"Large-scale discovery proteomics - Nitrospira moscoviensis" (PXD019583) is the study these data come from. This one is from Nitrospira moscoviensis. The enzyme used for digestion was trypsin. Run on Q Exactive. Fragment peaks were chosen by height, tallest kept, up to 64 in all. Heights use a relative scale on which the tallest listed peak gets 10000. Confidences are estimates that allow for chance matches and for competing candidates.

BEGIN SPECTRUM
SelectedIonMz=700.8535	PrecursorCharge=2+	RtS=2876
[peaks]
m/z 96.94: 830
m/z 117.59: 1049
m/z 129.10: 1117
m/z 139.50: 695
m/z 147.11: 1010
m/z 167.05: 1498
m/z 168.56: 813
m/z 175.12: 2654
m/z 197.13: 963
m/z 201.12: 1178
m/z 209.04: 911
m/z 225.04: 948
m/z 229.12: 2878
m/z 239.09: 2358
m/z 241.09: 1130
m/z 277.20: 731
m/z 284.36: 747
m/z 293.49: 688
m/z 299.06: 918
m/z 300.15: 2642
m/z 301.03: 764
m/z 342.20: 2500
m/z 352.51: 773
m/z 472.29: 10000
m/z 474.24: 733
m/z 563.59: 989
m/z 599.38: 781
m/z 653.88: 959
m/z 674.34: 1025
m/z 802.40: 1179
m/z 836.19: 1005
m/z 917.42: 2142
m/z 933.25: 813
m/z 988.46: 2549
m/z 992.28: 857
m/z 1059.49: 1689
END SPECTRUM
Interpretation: LDLAADQSDPSLR
Estimated probability: 0.99
Alternative assignments: none
Modifications: none | Precursor error: -1.3 ppm | Backbone bonds with an ion: 8 of 12 | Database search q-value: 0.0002 | Observed mass: 1399.692 Da | Stretches of unproven order: L1-D2, S8-D9, P10-L12
Fragment assignments: 175.12 y1, 472.29 y4, 674.34 y6, 802.40 y7, 917.42 y8, 988.46 y9, 1059.49 y10, 229.12 b2, 342.20 b3, 201.12 a2, 300.15 internal-DLA